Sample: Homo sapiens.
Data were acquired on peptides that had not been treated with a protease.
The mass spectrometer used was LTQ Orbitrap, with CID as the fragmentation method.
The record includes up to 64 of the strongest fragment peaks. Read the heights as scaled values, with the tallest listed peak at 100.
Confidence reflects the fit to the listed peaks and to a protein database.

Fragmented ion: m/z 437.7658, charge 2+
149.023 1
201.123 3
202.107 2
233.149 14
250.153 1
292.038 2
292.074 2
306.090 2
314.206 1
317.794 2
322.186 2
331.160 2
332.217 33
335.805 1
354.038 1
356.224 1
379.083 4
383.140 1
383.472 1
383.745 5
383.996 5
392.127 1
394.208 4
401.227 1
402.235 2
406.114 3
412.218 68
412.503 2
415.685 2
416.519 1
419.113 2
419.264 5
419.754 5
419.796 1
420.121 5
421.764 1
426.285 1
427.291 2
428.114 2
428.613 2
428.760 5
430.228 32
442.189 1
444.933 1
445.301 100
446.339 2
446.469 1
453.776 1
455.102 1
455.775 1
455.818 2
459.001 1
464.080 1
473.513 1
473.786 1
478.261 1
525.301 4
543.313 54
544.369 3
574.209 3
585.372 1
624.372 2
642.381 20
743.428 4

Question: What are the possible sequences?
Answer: GTATVLVTL
Match probability: 99%
Competing matches: -

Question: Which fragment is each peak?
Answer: 201.123 [int. TV], 233.149 [y2], 314.206 [y3-H2O], 331.160 [b4], 332.217 [y3], 402.235 [a5], 412.218 [b5-H2O], 427.291 [y4-H2O], 428.760 [p-H2O++], 430.228 [b5], 445.301 [y4], 525.301 [b6-H2O], 543.313 [b6], 544.369 [y5], 624.372 [b7-H2O], 642.381 [b7], 743.428 [b8]

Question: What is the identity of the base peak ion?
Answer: Ion y4 is the peak at m/z 445.301: the last 4 residues (LVTL), charge 1+.

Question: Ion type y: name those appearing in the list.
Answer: y2, y3, y4 and y5.

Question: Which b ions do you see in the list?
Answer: b4, b5, b6, b7 and b8.